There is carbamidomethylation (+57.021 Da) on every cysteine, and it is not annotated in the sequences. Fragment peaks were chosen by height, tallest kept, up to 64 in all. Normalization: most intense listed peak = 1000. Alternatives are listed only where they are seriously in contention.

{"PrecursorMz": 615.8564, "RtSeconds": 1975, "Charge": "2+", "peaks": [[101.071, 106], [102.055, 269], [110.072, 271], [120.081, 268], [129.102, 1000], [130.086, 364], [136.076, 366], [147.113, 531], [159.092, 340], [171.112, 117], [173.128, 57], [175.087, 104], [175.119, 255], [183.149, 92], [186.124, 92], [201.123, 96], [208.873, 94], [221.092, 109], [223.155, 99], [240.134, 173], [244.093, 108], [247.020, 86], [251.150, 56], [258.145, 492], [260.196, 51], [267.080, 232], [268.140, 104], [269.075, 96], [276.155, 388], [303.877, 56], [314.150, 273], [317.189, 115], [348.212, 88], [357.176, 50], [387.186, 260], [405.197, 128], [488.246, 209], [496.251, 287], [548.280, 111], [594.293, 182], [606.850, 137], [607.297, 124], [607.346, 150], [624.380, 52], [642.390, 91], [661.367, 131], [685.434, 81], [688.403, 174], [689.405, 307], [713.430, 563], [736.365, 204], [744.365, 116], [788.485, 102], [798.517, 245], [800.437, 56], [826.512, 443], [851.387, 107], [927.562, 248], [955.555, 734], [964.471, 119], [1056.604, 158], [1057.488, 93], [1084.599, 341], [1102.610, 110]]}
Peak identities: 147.11 y1 | 276.16 y2 | 405.20 y3 | 642.39 b6 | 713.43 b7 | 826.51 b8 | 955.56 b9 | 1084.60 b10 | 129.10 y1-18 | 130.09 y1-17 | 258.15 y2-18 | 387.19 y3-18 | 624.38 b6-18 | 348.21 b7-18(2+) | 685.43 a7 | 798.52 a8 | 927.56 a9 | 1056.60 a10 | 606.85 parent-18(2+) | 607.35 parent-17(2+) | 102.06 imm. E
Proposed sequence: RLTLASALEEK (prob. 0.99)
Mods: none; Elemental formula: C53H95N15O18; Calculated monoisotopic mass: 1229.6980 Da; Mass error: +0.2 ppm; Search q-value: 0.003; Protein match: Microtubule-actin cross-linking factor 1, isoforms 1/2/3/4/5 (MACF1, Q9UPN3); Protein positions: 2706-2716

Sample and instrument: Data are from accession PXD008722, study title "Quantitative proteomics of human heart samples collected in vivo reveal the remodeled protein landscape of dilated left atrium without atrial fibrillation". Taxon: Homo sapiens. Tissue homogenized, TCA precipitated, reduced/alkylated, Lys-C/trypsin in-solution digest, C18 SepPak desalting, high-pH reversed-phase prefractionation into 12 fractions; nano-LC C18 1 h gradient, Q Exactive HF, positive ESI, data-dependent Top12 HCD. Recorded for this sample: material: right atrium biopsy; clinical group: mitral valve regurgitation; fraction: 1. Digestion protease: trypsin. The fragments were produced by HCD.